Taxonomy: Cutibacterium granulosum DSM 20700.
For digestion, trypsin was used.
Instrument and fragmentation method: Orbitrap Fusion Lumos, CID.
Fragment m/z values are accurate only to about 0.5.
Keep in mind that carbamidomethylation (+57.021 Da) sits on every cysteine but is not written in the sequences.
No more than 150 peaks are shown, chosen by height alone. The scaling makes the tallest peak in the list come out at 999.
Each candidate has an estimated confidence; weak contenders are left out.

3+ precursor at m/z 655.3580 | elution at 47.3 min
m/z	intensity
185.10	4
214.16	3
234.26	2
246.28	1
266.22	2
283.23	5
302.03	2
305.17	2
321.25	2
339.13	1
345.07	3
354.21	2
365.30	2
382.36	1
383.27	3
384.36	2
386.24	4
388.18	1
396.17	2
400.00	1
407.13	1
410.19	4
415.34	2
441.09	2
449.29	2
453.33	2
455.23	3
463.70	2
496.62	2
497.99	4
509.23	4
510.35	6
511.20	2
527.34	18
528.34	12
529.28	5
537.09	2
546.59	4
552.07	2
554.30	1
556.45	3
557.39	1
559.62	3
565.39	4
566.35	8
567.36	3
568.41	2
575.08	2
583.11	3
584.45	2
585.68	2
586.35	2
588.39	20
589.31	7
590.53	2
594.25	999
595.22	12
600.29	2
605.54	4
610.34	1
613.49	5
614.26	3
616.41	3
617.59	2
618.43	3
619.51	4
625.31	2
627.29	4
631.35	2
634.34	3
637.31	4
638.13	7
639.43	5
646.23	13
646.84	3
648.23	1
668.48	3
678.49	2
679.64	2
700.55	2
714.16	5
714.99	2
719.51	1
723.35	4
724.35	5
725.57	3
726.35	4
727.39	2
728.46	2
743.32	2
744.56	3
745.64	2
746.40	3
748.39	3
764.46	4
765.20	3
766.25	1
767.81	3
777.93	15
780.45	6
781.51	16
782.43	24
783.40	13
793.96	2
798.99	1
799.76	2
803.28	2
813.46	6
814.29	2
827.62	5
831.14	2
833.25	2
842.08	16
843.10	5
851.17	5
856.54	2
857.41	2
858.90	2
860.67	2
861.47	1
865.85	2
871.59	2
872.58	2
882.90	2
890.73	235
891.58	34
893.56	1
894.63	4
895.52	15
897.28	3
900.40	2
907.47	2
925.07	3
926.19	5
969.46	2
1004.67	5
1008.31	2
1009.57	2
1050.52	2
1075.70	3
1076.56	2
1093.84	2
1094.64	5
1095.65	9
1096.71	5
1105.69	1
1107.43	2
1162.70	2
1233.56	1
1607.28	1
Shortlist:
1. LAPGAQSLLLEGSLSSGHAR - 90%
Mods: none | Elemental formula: C84H142N26O28 | Monoisotopic mass: 1963.0487 Da | Mass error: +1.8 ppm | Cleavages seen: 1 of 19 | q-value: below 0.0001 | Neutral mass: 1963.052 Da | Residues whose order the peaks leave open: L1-A2, P3-R20
Peak assignments: {"890.73": "y18^2+", "594.25": "y18^3+", "782.43": "b17-18^2+"}